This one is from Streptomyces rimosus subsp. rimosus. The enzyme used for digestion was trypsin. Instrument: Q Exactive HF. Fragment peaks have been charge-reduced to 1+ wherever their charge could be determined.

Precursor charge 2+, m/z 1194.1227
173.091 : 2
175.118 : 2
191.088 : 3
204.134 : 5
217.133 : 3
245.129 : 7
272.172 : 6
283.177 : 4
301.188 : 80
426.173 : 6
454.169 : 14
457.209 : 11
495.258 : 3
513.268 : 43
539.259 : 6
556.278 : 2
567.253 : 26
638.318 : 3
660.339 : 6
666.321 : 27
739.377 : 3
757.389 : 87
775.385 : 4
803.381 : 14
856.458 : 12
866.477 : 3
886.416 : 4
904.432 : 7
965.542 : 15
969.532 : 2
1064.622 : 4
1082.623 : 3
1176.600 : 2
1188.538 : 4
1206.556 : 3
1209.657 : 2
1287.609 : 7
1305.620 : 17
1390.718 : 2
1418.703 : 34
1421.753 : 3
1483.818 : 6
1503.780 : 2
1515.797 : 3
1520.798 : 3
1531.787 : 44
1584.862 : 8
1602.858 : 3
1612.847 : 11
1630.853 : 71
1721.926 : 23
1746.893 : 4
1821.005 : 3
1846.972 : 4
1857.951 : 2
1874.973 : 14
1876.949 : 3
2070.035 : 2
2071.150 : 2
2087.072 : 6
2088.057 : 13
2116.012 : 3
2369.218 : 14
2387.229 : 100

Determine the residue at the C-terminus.
Lysine, K.

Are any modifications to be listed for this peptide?
No, none.

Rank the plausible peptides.
1) DSNHLVHTGSGTVLLVPFPDPGK [99%]

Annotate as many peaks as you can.
204.134  y2
217.133  internal PF-CO
245.129  internal PF
283.177  y3-H2O
301.188  y3
426.173  a4
454.169  b4
457.209  internal PFPD
495.258  y5-H2O
513.268  y5
539.259  a5
567.253  b5
660.339  y6
666.321  b6
739.377  y7-H2O
757.389  y7
775.385  a7
803.381  b7
856.458  y8
886.416  b8-H2O
904.432  b8
969.532  y9
1064.622  y10-H2O
1082.623  y10
1188.538  b12-H2O
1206.556  b12
1287.609  b13-H2O
1305.620  b13
1390.718  a14
1418.703  b14
1483.818  y15
1531.787  b15
1584.862  y16
1602.858  a16
1612.847  b16-H2O
1630.853  b16
1721.926  y17
1821.005  y18
1857.951  b18-NH3
1874.973  b18
2070.035  b20-NH3
2071.150  y20
2087.072  b20
2387.229  precursor